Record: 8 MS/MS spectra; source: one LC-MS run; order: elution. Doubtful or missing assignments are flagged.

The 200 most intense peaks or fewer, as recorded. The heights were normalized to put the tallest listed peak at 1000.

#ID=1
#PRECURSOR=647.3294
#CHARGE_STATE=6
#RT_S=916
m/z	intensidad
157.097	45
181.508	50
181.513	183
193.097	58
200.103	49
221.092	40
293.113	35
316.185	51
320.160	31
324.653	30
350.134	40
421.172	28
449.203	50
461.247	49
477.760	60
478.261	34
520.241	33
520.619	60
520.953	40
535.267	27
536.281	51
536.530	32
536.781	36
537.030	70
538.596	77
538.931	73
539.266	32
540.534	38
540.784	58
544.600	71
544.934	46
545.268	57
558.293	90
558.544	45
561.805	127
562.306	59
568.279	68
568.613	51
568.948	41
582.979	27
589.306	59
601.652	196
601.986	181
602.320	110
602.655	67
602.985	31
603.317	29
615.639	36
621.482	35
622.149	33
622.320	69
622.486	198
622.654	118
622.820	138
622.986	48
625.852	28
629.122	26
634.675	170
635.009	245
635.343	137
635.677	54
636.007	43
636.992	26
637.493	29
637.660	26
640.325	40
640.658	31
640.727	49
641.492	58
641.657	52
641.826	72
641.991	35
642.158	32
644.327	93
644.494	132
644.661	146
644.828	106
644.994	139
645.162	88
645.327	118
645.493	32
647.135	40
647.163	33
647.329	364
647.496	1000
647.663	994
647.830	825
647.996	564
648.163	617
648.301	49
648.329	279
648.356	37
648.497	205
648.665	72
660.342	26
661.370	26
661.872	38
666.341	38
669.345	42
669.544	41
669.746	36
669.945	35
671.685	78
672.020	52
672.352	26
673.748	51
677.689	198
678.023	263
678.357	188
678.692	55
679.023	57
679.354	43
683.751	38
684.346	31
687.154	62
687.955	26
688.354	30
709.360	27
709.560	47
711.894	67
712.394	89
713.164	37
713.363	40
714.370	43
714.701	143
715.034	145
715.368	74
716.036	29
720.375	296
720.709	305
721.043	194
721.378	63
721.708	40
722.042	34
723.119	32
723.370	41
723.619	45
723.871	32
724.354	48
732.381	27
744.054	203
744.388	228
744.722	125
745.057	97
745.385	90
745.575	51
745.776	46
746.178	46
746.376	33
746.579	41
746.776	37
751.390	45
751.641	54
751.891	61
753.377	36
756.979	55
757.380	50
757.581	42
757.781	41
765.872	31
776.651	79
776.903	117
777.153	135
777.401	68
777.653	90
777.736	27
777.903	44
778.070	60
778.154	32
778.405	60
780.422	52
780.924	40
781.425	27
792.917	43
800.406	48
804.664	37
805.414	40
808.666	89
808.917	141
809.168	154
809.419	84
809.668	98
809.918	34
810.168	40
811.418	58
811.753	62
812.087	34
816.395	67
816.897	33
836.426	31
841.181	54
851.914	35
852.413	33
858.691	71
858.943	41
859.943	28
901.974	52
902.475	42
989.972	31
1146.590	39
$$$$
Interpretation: VGYEAQQTLRGPM[+15.9949]TTAQEVGWHTAKPAPPETAQRR (prob. 0.90)
Matched intensity: 49%; Bond coverage: 18 of 34
Peak assignments: 157.097 is b2 | 316.185 is y5++ | 320.160 is b3 | 350.134 is int GYE | 421.172 is int GYEA | 449.203 is b4 | 477.760 is y8++ | 478.261 is y8++ isotope | 520.241 is b5 | 520.619 is y14+++ | 520.953 is y14+++ isotope | 561.805 is y10++ | 562.306 is y10++ isotope | 601.652 is y16+++ | 601.986 is y16+++ isotope | 602.320 is y16+++ 2nd isotope | 602.655 is y16+++ 3rd isotope | 625.852 is y11++ | 634.675 is y17+++ | 635.009 is y17+++ isotope | 635.343 is y17+++ 2nd isotope | 635.677 is y17+++ 3rd isotope | 644.327 is precursor-H2O^6 | 644.494 is precursor-NH3^6 | 644.661 is precursor-NH3^6 isotope | 644.828 is precursor-NH3^6 2nd isotope | 644.994 is precursor-NH3^6 3rd isotope | 647.329 is precursor^6 | 647.496 is precursor^6 isotope | 647.663 is precursor^6 2nd isotope | 647.830 is precursor^6 3rd isotope | 661.370 is y12++ | 661.872 is y12++ isotope | 677.689 is y18+++ | 678.023 is y18+++ isotope | 678.357 is y18+++ 2nd isotope | 678.692 is y18+++ 3rd isotope | 711.894 is y13++ | 712.394 is y13++ isotope | 720.375 is y19+++ | 720.709 is y19+++ isotope | 721.043 is y19+++ 2nd isotope | 721.378 is y19+++ 3rd isotope | 724.354 is b13++ | 744.054 is y20+++ | 744.388 is y20+++ isotope | 744.722 is y20+++ 2nd isotope | 745.057 is y20+++ 3rd isotope | 765.872 is b14-H2O++ | 780.422 is y14++ | 780.924 is y14++ isotope | 781.425 is y14++ 2nd isotope | 811.418 is y22+++ | 811.753 is y22+++ isotope | 812.087 is y22+++ 2nd isotope | 816.395 is b15-H2O++ | 816.897 is b15-H2O++ isotope | 851.914 is b16-H2O++ | 852.413 is b16-H2O++ isotope | 901.974 is y16++ | 902.475 is y16++ isotope | 1146.590 is b10

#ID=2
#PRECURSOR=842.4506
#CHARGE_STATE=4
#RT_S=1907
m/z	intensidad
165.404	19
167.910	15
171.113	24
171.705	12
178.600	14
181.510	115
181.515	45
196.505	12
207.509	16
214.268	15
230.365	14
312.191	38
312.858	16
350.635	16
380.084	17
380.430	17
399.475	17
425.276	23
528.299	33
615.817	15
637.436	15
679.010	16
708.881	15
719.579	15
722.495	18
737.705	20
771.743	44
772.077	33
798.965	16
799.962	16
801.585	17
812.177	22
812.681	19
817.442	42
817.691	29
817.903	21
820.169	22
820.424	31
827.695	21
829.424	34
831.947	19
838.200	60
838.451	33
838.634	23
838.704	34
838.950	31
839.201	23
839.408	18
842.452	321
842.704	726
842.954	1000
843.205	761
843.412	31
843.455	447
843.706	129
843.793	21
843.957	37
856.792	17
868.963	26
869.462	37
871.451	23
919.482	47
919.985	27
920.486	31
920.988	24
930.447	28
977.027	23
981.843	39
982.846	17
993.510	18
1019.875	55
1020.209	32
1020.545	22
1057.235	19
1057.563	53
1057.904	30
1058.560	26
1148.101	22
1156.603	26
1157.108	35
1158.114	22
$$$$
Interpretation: TPILTTKYHPTYLTGGTWSPSRPGVFFTIK (prob. 0.90)
Matched intensity: 65%; Bond coverage: 9 of 29
Peak assignments: 171.113 is a2 | 312.191 is b3 | 425.276 is b4 | 528.299 is b9++ | 708.881 is b12++ | 820.424 is b22+++ | 831.947 is y15-NH3++ | 838.200 is precursor-NH3++++ | 838.451 is precursor-NH3++++ isotope | 838.704 is precursor-NH3++++ 2nd isotope | 838.950 is precursor-NH3++++ 3rd isotope | 842.452 is precursor++++ | 842.704 is precursor++++ isotope | 842.954 is precursor++++ 2nd isotope | 843.205 is precursor++++ 3rd isotope | 868.963 is y16++ | 869.462 is y16++ isotope | 871.451 is y23+++ | 919.482 is y17++ | 919.985 is y17++ isotope | 920.486 is y17++ 2nd isotope | 920.988 is y17++ 3rd isotope | 1057.563 is y19++ | 1148.101 is y21-NH3++ | 1156.603 is y21++ | 1157.108 is y21++ isotope

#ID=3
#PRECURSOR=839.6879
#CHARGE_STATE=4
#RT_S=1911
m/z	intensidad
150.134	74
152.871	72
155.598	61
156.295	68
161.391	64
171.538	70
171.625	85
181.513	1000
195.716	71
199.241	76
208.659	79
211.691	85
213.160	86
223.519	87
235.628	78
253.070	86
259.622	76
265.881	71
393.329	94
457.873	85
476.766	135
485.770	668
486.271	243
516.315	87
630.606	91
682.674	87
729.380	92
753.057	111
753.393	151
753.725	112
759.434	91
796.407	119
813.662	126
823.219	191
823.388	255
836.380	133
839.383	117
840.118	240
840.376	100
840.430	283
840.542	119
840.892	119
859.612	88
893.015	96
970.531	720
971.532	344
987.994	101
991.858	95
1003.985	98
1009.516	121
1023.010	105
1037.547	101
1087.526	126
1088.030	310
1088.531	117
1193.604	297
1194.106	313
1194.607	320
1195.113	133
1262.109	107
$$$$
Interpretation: VLPPHTAFTATTTYRAETLNAEPNTAAILDR (prob. 0.60)
Peak assignments: 213.160 is b2 | 476.766 is y9-H2O++ | 485.770 is y9++ | 486.271 is y9++ isotope | 516.315 is y4 | 729.380 is b20+++ | 753.057 is b21+++ | 753.393 is b21+++ isotope | 753.725 is b21+++ 2nd isotope | 759.434 is y7 | 970.531 is y9 | 971.532 is y9 isotope | 1009.516 is y18++ | 1193.604 is b22++ | 1194.106 is b22++ isotope | 1194.607 is b22++ 2nd isotope | 1195.113 is b22++ 3rd isotope

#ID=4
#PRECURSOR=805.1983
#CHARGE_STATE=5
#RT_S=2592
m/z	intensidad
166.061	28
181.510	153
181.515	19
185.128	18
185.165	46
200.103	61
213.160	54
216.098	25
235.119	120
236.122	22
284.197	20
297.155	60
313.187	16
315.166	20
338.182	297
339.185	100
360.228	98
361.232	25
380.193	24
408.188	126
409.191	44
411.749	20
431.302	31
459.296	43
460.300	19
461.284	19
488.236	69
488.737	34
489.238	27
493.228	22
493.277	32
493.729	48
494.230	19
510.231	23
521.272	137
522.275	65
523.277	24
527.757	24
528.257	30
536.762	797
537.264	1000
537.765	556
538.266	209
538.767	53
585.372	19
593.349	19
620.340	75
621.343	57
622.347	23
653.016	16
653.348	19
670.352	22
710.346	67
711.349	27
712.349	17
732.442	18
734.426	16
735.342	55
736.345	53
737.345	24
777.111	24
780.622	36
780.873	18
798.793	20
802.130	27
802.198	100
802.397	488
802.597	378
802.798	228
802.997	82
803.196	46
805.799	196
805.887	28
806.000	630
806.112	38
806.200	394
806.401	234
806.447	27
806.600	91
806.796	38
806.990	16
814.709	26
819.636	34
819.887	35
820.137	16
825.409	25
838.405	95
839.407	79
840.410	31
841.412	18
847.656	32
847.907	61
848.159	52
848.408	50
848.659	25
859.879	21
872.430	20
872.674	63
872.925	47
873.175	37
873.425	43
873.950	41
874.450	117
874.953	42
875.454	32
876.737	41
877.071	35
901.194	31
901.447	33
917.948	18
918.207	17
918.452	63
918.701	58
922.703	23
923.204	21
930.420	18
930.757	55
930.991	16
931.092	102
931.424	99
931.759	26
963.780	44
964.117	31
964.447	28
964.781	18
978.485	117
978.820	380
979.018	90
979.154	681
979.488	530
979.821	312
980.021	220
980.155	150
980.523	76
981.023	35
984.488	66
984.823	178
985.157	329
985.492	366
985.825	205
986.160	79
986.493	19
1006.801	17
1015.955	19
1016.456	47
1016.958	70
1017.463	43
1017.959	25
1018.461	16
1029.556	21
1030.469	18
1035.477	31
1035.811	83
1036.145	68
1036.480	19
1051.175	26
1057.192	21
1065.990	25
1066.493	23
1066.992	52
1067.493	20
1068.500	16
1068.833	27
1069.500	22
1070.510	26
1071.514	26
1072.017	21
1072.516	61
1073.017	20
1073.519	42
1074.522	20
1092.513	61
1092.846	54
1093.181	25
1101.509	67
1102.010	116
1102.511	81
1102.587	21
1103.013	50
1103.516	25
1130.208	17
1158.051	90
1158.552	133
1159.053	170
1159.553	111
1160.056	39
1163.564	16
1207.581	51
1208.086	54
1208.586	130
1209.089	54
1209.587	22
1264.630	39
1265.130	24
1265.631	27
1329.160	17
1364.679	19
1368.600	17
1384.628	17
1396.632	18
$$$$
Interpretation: QPAQLVIAVSQVYWC[+57.0215]HGVEDTLRSPDPHQSLGDYR (prob. 0.60)
Peak assignments: 284.197 is int VIA | 297.155 is b3 | 313.187 is int AQL | 315.166 is int VSQ | 338.182 is y2 | 339.185 is y2 isotope | 408.188 is b4-NH3 | 409.191 is b4-NH3 isotope | 488.236 is y8++ | 488.737 is y8++ isotope | 489.238 is y8++ 2nd isotope | 510.231 is y4 | 521.272 is b5-NH3 | 522.275 is b5-NH3 isotope | 523.277 is b5-NH3 2nd isotope | 527.757 is y9-H2O++ | 528.257 is y9-H2O++ isotope | 536.762 is y9++ | 537.264 is y9++ isotope | 537.765 is y9++ 2nd isotope | 538.266 is y9++ 3rd isotope | 620.340 is b6-NH3 | 621.343 is b6-NH3 isotope | 622.347 is b6-NH3 2nd isotope | 710.346 is y6 | 711.349 is y6 isotope | 712.349 is y6 2nd isotope | 732.442 is b7-H2O | 838.405 is y7 | 839.407 is y7 isotope | 840.410 is y7 2nd isotope | 841.412 is y7 3rd isotope | 1072.516 is y9 | 1073.519 is y9 isotope | 1074.522 is y9 2nd isotope

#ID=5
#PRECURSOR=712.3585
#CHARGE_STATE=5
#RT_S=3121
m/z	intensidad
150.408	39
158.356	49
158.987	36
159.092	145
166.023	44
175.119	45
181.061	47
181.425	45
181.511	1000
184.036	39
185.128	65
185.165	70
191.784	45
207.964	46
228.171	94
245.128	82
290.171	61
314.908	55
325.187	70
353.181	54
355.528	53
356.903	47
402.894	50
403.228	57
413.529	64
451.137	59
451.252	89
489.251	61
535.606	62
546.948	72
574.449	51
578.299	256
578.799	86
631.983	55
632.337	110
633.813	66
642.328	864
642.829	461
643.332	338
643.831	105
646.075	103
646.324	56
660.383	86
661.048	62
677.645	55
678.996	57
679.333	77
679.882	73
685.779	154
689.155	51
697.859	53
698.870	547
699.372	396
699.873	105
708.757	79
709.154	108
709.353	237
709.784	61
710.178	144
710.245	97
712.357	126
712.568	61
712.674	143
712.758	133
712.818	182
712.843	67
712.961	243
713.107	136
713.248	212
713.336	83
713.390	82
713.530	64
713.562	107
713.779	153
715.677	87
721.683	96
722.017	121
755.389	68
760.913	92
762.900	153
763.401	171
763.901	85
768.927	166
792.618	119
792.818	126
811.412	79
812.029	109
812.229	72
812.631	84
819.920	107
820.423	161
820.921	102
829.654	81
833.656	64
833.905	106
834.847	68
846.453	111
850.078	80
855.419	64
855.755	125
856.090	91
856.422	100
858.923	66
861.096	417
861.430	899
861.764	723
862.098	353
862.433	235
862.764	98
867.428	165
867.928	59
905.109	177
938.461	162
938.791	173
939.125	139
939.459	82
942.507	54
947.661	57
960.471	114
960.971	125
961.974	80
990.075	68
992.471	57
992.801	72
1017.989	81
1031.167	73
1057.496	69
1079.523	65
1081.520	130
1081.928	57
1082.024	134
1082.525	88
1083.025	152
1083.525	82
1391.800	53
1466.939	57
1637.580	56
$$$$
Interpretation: VKPFIC[+57.0215]TMPMRLDSGWNQIQFNLSDFTRR (prob. 0.90)
Matched intensity: 50%; Bond coverage: 12 of 28
Peak assignments: 159.092 is imm(W) | 175.119 is y1 | 228.171 is b2 | 290.171 is y4++ | 489.251 is b8++ | 546.948 is y13+++ | 578.299 is y9++ | 578.799 is y9++ isotope | 633.813 is y10-NH3++ | 642.328 is y10++ | 642.829 is y10++ isotope | 643.332 is y10++ 2nd isotope | 643.831 is y10++ 3rd isotope | 698.870 is y11++ | 699.372 is y11++ isotope | 699.873 is y11++ 2nd isotope | 708.757 is precursor-H2O^5 | 712.357 is precursor^5 | 762.900 is y12++ | 763.401 is y12++ isotope | 763.901 is y12++ 2nd isotope | 811.412 is y13-NH3++ | 819.920 is y13++ | 820.423 is y13++ isotope | 820.921 is y13++ 2nd isotope | 846.453 is b7 | 858.923 is b15-NH3++ | 861.096 is y21+++ | 861.430 is y21+++ isotope | 861.764 is y21+++ 2nd isotope | 862.098 is y21+++ 3rd isotope | 867.428 is b15++ | 867.928 is b15++ isotope | 938.461 is y23+++ | 938.791 is y23+++ isotope | 939.125 is y23+++ 2nd isotope | 939.459 is y23+++ 3rd isotope | 960.471 is b16++ | 960.971 is b16++ isotope | 1081.520 is b18++ | 1082.024 is b18++ isotope | 1082.525 is b18++ 2nd isotope | 1083.025 is b18++ 3rd isotope

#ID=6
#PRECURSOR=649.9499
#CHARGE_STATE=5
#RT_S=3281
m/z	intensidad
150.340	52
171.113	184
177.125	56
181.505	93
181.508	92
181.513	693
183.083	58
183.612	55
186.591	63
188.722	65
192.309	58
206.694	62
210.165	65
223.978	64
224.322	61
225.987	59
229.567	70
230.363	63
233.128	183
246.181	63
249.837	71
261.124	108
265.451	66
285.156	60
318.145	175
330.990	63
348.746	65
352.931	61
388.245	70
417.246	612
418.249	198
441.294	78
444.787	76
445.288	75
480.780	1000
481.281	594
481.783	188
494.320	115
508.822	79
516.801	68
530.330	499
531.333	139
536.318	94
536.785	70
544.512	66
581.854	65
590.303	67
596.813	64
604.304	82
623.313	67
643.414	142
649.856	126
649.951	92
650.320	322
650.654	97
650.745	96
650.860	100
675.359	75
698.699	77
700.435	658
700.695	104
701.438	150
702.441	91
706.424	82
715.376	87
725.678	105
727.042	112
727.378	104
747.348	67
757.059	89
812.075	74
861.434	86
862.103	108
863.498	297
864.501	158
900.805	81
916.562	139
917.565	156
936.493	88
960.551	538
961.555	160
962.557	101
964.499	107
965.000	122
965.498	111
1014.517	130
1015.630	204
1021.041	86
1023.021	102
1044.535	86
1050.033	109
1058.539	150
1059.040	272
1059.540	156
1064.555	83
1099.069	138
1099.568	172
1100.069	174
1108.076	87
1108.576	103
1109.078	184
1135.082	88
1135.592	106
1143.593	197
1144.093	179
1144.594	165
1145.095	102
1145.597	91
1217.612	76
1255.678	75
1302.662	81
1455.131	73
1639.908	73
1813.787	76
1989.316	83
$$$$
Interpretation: GITIIHAPIVFSDDYRELSSAPYGILGNVK (prob. 0.99)
Matched intensity: 58%; Bond coverage: 16 of 29
Peak assignments: 171.113 is b2 | 233.128 is int PY-CO | 246.181 is y2 | 261.124 is int PY | 285.156 is int LGN | 318.145 is int PYG | 417.246 is y4 | 418.249 is y4 isotope | 480.780 is y9++ | 481.281 is y9++ isotope | 481.783 is y9++ 2nd isotope | 530.330 is y5 | 531.333 is y5 isotope | 581.854 is b11++ | 643.414 is y6 | 649.951 is precursor^5 | 700.435 is y7 | 701.438 is y7 isotope | 702.441 is y7 2nd isotope | 706.424 is b7 | 863.498 is y8 | 864.501 is y8 isotope | 916.562 is b9 | 917.565 is b9 isotope | 960.551 is y9 | 961.555 is y9 isotope | 962.557 is y9 2nd isotope | 964.499 is b17++ | 965.000 is b17++ isotope | 965.498 is b17++ 2nd isotope | 1015.630 is b10 | 1021.041 is b18++ | 1064.555 is b19++ | 1099.069 is b20-H2O++ | 1099.568 is b20-H2O++ isotope | 1100.069 is b20-H2O++ 2nd isotope | 1108.076 is b20++ | 1108.576 is b20++ isotope | 1109.078 is b20++ 2nd isotope | 1135.082 is b21-NH3++ | 1135.592 is b21-NH3++ isotope | 1143.593 is b21++ | 1144.093 is b21++ isotope | 1144.594 is b21++ 2nd isotope | 1145.095 is b21++ 3rd isotope

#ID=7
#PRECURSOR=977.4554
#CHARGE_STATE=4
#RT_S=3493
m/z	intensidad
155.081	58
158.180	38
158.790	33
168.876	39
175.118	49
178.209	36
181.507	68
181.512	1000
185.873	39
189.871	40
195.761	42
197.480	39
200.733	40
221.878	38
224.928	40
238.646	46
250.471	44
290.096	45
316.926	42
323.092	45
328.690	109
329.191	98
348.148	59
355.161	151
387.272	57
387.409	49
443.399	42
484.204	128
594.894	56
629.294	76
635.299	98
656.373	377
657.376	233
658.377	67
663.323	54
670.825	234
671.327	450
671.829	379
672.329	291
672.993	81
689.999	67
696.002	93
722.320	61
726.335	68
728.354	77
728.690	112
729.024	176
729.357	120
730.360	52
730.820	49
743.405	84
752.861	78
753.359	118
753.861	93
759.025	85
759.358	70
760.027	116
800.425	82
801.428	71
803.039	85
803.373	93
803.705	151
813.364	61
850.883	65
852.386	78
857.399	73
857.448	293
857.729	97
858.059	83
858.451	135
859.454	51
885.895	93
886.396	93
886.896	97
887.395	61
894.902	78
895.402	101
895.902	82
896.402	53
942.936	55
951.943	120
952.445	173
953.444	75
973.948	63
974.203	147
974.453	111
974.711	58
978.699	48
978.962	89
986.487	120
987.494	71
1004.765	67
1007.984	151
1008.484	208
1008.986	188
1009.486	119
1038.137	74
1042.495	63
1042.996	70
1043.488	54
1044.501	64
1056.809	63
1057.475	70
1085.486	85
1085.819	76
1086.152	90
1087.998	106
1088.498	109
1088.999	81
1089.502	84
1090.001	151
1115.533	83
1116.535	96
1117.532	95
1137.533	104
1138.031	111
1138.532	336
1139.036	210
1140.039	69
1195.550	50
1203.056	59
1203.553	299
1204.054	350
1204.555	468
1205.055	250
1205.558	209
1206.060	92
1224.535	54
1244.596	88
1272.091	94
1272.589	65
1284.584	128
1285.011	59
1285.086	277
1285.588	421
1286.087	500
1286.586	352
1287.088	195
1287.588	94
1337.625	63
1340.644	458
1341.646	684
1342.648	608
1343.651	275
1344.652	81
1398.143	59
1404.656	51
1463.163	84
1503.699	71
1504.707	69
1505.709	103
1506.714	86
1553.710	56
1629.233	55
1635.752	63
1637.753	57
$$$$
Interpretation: REYDKAVSC[+57.0215]YGELESLLC[+57.0215]VMYPGAEEGGSPGDVLR (prob. 0.90)
Matched intensity: 26%; Bond coverage: 11 of 34
Peak assignments: 175.118 is y1 | 328.690 is y6++ | 355.161 is int PGAE | 387.272 is y3 | 484.204 is int PGAEE | 656.373 is y6 | 657.376 is y6 isotope | 658.377 is y6 2nd isotope | 670.825 is y14++ | 743.405 is y7 | 800.425 is y8 | 801.428 is y8 isotope | 850.883 is b14++ | 857.448 is y9 | 858.451 is y9 isotope | 859.454 is y9 2nd isotope | 986.487 is y10 | 987.494 is y10 isotope | 1115.533 is y11 | 1116.535 is y11 isotope | 1117.532 is y11 2nd isotope | 1340.644 is y14 | 1341.646 is y14 isotope | 1342.648 is y14 2nd isotope | 1343.651 is y14 3rd isotope | 1503.699 is y15 | 1504.707 is y15 isotope | 1505.709 is y15 2nd isotope | 1506.714 is y15 3rd isotope | 1553.710 is b13-H2O

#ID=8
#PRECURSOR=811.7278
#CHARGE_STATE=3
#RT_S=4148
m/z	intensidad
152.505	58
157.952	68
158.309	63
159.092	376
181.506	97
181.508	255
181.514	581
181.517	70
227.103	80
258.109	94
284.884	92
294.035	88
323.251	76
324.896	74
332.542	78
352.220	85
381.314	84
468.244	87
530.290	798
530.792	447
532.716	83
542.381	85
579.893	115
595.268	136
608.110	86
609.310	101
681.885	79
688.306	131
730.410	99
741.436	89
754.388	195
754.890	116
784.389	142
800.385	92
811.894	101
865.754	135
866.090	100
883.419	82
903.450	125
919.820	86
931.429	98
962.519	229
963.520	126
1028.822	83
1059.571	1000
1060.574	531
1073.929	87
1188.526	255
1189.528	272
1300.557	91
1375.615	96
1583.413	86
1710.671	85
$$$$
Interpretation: MPEIEALM[+15.9949]QEWPPEVETFLK (prob. 0.75); M[+15.9949]PEIEALMQEWPPEVETFLK (prob. 0.10)
The peaks do not settle the modification site.
Peak assignments (first sequence): 159.092 is imm(W) | 530.290 is y9++ | 530.792 is y9++ isotope | 784.389 is b7 | 931.429 is b8 | 962.519 is y8 | 963.520 is y8 isotope | 1059.571 is y9 | 1060.574 is y9 isotope | 1188.526 is b10 | 1189.528 is b10 isotope

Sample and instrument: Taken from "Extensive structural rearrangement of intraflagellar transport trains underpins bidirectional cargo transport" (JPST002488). The sample derives from Chlamydomonas reinhardtii. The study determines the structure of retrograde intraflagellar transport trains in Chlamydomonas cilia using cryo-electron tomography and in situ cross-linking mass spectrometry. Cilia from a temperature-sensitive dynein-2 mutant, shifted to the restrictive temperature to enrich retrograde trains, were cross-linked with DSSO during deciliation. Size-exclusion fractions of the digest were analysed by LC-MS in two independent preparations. The sample: strain: CC-4422 (dhc1b-3, mt+); genotype: dhc1b-3 temperature-sensitive dynein-2 heavy chain mutant; material: cilia; treatment: 34 °C for 10 hours, in situ DSSO cross-linking; medium: Tris-acetate-phosphate (TAP); extract: DSSO cross-linked peptides, size exclusion chromatography fraction; fraction: SEC A4. Proteolysis was carried out with trypsin. Instrument used: Orbitrap Eclipse.